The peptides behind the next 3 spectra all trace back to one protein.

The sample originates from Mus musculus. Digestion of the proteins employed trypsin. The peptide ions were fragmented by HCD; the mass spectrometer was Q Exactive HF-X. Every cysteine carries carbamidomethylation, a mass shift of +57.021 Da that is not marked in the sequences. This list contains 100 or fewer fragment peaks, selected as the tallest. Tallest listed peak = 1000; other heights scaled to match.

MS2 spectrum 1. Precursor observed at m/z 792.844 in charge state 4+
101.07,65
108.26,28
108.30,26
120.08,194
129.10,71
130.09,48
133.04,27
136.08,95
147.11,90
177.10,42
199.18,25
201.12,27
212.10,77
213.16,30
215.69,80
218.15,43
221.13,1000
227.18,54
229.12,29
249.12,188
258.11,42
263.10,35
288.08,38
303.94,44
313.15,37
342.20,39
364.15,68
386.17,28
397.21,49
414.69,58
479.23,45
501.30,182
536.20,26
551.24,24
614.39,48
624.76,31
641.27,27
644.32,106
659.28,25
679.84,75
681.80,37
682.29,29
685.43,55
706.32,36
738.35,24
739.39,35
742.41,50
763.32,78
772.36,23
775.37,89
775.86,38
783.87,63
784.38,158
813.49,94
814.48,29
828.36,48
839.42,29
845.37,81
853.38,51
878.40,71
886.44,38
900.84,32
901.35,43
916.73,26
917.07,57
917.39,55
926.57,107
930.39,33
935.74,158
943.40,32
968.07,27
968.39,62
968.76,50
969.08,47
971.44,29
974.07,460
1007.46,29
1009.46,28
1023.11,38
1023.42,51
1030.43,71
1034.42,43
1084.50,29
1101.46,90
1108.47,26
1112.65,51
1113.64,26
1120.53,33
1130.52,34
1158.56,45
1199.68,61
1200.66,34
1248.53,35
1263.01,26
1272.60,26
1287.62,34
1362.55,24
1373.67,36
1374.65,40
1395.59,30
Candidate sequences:
* TFDGDVYRFPGLCDYNFASDCRDSYK [99%]
Annotated peaks: 120.08 (imm F); 129.10 (y1-18); 130.09 (y1-17); 133.04 (imm C(cam)); 136.08 (imm Y); 147.11 (y1); 221.13 (a2); 249.12 (b2); 263.10 (internal-FD); 288.08 (internal-DGD); 364.15 (b3); 397.21 (y3); 414.69 (y6^2); 536.20 (b5); 551.24 (y9^2); 624.76 (y10^2); 681.80 (y11^2); 763.32 (y12^2); 828.36 (y6); 845.37 (y20^3); 878.40 (y21^3); 900.84 (y14^2); 901.35 (y14^2+i); 916.73 (y22^3); 935.74 (y23^3); 943.40 (y7); 974.07 (y24^3); 1023.11 (y25^3); 1030.43 (y8); 1034.42 (y17^2); 1101.46 (y9); 1248.53 (y10); 1362.55 (y11)

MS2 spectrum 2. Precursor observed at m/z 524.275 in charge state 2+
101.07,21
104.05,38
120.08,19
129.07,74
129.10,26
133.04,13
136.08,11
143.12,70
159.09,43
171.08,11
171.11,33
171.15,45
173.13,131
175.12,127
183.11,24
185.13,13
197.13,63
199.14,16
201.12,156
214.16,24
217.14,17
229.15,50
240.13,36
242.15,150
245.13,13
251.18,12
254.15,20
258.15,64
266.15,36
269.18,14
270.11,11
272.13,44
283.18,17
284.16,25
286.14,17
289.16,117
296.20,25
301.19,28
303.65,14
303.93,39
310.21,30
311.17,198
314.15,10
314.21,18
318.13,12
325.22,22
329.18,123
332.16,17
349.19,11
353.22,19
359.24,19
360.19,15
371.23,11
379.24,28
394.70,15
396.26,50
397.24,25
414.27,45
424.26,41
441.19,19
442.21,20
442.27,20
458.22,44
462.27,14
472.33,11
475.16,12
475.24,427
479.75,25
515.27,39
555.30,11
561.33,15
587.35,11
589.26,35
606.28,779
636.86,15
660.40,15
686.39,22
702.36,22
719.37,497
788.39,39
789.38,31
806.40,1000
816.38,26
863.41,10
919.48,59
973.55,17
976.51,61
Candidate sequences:
* AGLSLMWNR [99%]
Annotated peaks: 101.07 (a2); 104.05 (imm M); 129.07 (b2); 143.12 (internal-GL-28); 159.09 (imm W); 171.11 (internal-GL); 173.13 (internal-LS-28); 175.12 (y1); 183.11 (internal-LS-18); 201.12 (internal-LS); 214.16 (a3); 217.14 (internal-LM-28); 240.13 (internal-GLS-18); 242.15 (b3); 245.13 (internal-LM); 258.15 (internal-GLS); 272.13 (y2-17); 289.16 (y2); 296.20 (internal-LSL-18); 301.19 (a4); 303.65 (y4^2); 311.17 (b4-18); 314.15 (internal-SLM-18); 314.21 (internal-LSL); 318.13 (internal-MW); 329.18 (b4); 332.16 (internal-SLM); 360.19 (y5^2); 371.23 (internal-GLSL); 394.70 (y6-18^2); 414.27 (a5); 424.26 (b5-18); 442.27 (b5); 458.22 (y3-17); 475.24 (y3); 479.75 (y8-18^2); 515.27 (parent-18^2); 555.30 (b6-18); 589.26 (y4-17); 606.28 (y4); 719.37 (y5); 788.39 (y6-18); 789.38 (y6-17); 806.40 (y6); 919.48 (y7); 976.51 (y8)

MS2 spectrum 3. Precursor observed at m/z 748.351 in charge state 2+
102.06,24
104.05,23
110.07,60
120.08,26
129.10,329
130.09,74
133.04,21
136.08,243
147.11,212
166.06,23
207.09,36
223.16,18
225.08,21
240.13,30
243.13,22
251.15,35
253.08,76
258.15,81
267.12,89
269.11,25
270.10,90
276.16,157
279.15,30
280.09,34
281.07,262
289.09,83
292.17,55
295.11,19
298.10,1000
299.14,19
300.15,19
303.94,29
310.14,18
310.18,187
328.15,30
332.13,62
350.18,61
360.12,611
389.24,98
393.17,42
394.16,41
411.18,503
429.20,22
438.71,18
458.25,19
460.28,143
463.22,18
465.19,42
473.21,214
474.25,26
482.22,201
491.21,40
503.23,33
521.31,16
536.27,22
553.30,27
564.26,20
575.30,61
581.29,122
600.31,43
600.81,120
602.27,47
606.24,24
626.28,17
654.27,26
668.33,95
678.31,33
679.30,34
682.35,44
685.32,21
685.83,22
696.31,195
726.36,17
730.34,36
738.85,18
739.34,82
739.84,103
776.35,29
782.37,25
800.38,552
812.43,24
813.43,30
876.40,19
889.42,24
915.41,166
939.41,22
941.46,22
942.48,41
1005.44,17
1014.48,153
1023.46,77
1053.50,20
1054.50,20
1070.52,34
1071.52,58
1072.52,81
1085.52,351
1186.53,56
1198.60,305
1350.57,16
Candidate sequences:
* CHLAVDPTEYYK [99%]
Annotated peaks: 102.06 (imm E); 110.07 (imm H); 129.10 (y1-18); 130.09 (y1-17); 133.04 (a1); 136.08 (imm Y); 147.11 (y1); 223.16 (internal-HL-28); 251.15 (internal-HL); 270.10 (a2); 280.09 (b2-18); 292.17 (y2-18); 298.10 (b2); 310.14 (internal-PTE-18); 310.18 (y2); 328.15 (internal-PTE); 393.17 (b3-18); 411.18 (b3); 438.71 (b8-18^2); 482.22 (b4); 491.21 (internal-PTEY); 503.23 (b9-18^2); 581.29 (b5); 668.33 (y11^2); 678.31 (b6-18); 685.32 (y5-18); 696.31 (b6); 739.34 (parent-18^2); 739.84 (parent-17^2); 782.37 (y6-18); 800.38 (y6); 876.40 (b8-18); 915.41 (y7); 1005.44 (b9-18); 1014.48 (y8); 1023.46 (b9); 1085.52 (y9); 1186.53 (b10); 1198.60 (y10)

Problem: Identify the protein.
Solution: Mucin-2 (Muc2, Q80Z19).